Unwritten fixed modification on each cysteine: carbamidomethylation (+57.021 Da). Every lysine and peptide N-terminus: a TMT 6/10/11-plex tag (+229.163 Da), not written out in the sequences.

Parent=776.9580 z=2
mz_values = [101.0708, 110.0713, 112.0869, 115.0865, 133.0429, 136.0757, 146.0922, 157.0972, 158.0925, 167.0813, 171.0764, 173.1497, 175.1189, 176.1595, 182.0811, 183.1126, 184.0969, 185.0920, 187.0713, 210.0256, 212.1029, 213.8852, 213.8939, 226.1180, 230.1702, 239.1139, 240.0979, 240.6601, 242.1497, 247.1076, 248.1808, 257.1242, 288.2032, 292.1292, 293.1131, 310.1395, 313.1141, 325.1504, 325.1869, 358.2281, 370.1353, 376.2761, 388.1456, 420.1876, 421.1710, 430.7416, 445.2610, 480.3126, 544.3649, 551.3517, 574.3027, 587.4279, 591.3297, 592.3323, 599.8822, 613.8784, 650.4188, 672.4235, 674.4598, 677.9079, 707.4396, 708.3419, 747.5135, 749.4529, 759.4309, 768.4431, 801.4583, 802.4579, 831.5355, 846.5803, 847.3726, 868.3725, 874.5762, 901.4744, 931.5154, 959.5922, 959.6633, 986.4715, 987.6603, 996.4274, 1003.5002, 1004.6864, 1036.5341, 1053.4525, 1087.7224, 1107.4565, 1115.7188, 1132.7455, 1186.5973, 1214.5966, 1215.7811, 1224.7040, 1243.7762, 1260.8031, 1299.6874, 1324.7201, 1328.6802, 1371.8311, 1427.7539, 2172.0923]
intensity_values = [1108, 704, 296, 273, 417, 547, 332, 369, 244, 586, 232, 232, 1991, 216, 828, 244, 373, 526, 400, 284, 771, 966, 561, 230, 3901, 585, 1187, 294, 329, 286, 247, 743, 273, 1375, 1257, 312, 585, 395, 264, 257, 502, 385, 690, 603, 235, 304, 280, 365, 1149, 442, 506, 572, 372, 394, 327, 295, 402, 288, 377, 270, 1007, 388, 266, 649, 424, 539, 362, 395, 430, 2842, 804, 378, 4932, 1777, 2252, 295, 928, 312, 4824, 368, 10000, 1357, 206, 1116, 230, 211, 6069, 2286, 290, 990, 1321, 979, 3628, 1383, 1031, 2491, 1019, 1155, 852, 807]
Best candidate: KSTVLQQQY (prob. 99%)
Mods: only the fixed ones
Molecular formula: C64[13C]8H119N15[15N]2O20
Share of listed intensity explained: 40%
Backbone bonds with an ion: 7 of 8
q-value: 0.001
Source protein: Talin-1 (TLN1, Q9Y490)
Position in protein: 428-436
Protein's organism: Homo sapiens
Observed mass: 1551.901 Da
Termini: one end was not made by the enzyme
What each peak is: 182.0811 y1+; 310.1395 y2+; 587.4279 b1+; 674.4598 b2+; 874.5762 b4+; 987.6603 b5+; 1115.7188 b6+; 1243.7762 b7+; 1371.8311 b8+; 292.1292 y2-H2O+; 293.1131 y2-NH3+; 420.1876 y3-H2O+; 421.1710 y3-NH3+; 613.8784 b7-NH3++; 677.9079 b8-NH3++; 747.5135 a3+; 846.5803 a4+; 959.6633 a5+; 1087.7224 a6+; 1215.7811 a7+; 768.4431 precursor-NH3++; 101.0708 imm(Q); 136.0757 imm(Y); 230.1702 intact tag

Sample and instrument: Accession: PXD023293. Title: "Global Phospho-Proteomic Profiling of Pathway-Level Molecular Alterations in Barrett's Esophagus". The analysed material came from Homo sapiens. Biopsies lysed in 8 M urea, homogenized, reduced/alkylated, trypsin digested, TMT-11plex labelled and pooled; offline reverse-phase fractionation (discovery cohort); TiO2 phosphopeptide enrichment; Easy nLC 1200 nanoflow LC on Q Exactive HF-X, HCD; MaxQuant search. Recorded for this sample: material: esophageal biopsy; multiplexed: Barrett's esophagus, paired adjacent normal and non-Barrett's control biopsies. For digestion, trypsin was used. Acquisition was done on Q Exactive HF-X. Where isotope peaks gave a fragment's charge, it was converted to its singly charged m/z.